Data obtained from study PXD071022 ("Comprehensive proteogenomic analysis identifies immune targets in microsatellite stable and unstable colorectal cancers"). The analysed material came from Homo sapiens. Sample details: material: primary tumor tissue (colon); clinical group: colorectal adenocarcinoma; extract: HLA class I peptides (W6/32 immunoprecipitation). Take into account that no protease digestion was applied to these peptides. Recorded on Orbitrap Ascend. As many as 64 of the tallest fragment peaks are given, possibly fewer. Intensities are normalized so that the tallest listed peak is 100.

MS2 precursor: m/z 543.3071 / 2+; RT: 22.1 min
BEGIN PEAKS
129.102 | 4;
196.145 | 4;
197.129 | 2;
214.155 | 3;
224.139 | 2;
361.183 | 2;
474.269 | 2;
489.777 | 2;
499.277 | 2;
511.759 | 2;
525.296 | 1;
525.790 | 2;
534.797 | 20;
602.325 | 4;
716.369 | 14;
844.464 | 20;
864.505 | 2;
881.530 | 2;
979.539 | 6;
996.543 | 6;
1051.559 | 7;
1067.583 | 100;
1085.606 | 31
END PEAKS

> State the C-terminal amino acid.
Alanine, A.

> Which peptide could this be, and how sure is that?
1) QLKNQIRDA (near certain, 99%)

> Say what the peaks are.
a2+ = 214.155, b2-H2O+ = 224.139, y3+ = 361.183, y4+ = 474.269, b8-H2O++ = 489.777, p-NH3++ = 534.797, y5+ = 602.325, y6+ = 716.369, y7+ = 844.464, b7-NH3+ = 864.505, b7+ = 881.530, b8-NH3+ = 979.539, p+ = 1085.606

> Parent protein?
Guanine nucleotide-binding protein G(I)/G(S)/G(T) subunit beta-1 (GNB1, P62873), residues 13 to 21.